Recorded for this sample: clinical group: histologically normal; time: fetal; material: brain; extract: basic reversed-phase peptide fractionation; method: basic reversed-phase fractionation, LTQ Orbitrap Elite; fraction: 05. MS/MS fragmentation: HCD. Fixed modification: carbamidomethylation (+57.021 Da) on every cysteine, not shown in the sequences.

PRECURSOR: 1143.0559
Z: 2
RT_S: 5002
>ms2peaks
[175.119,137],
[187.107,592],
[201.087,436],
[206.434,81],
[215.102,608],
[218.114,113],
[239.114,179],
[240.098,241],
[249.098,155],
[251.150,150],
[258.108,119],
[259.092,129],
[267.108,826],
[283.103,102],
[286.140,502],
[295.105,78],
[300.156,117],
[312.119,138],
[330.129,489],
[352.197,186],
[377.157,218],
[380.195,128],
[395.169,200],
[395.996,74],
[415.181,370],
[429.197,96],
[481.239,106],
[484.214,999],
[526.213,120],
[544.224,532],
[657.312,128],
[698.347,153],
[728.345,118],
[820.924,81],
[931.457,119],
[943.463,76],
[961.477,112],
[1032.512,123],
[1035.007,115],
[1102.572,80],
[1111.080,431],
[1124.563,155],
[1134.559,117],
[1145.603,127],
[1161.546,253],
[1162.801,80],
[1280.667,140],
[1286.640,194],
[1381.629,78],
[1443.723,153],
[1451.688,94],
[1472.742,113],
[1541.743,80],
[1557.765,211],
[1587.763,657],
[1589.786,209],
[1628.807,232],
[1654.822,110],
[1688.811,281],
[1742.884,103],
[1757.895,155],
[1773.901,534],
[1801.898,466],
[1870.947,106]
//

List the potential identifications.
DVAEEIANYRPTLDTLHEQA, very high, 99%

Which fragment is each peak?
  218.114 y(2)
  484.214 y(4)
  698.347 y(6)
  1124.563 y(10)
  1280.667 y(11)
  1443.723 y(12)
  1557.765 y(13)
  1628.807 y(14)
  1870.947 y(16)
  215.102 b(2)
  286.140 b(3)
  415.181 b(4)
  544.224 b(5)
  657.312 b(6)
  728.345 b(7)
  1161.546 b(10)
  1472.742 b(13)
  1587.763 b(14)
  1688.811 b(15)
  1801.898 b(16)
  201.087 y(2)-NH3
  330.129 y(3)-NH3
  526.213 b(5)-H2O
  961.477 b(17)-NH3 2+
  187.107 a(2)
  1773.901 a(16)
  1134.559 parent-NH3 2+
  239.114 internal HE-CO
  240.098 internal EQ-H2O
  249.098 internal HE-H2O
  251.150 internal LH
  258.108 internal EQ
  259.092 internal EE
  267.108 internal HE
  300.156 internal VAE
  352.197 internal TLH
  377.157 internal HEQ-H2O
  380.195 internal LHE
  395.169 internal HEQ
  429.197 internal VAEE
  481.239 internal TLHE

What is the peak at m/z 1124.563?
Ion y(10) is the peak at m/z 1124.563: the last 10 residues (PTLDTLHEQA), charge 1+.

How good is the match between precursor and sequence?
We calculate m/z 1143.0559, so the error is 0.0 ppm.

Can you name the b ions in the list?
b2, b3, b4, b5, b6, b7, b10, b13, b14, b15 and b16.

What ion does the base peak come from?
Ion: y(4). m/z: 484.214. Corresponds to the last 4 residues (HEQA), charge 1+.